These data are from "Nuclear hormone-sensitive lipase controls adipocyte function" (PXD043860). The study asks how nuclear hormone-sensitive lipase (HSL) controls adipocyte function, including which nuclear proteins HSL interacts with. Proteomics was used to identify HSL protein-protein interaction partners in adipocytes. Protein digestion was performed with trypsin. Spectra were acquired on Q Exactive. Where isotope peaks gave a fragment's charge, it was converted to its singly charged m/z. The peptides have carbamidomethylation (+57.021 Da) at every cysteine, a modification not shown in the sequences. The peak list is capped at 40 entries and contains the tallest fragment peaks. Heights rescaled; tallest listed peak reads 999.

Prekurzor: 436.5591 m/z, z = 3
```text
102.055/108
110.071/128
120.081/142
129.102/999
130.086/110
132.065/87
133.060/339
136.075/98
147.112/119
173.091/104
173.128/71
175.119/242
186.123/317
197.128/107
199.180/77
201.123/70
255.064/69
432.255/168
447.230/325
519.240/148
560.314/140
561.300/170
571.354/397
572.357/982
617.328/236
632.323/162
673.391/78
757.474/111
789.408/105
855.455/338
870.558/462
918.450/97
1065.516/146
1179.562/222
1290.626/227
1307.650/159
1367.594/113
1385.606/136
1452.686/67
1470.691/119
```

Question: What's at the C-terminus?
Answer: Arginine, written R.

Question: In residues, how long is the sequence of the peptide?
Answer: Its length is 10 residues.

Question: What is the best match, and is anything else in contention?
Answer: KNFEDLEKER
Confidence: almost certain, 99%
Alternative assignments: -

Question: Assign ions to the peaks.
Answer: 175.119 -> y1; 432.255 -> y3; 561.300 -> y4; 789.408 -> y6; 918.450 -> y7; 1065.516 -> y8; 1179.562 -> y9; 1307.650 -> prec; 102.055 -> immonium E; 120.081 -> immonium F

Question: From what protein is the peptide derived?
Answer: Nexilin (NEXN, Q0ZGT2), residues 187 to 196.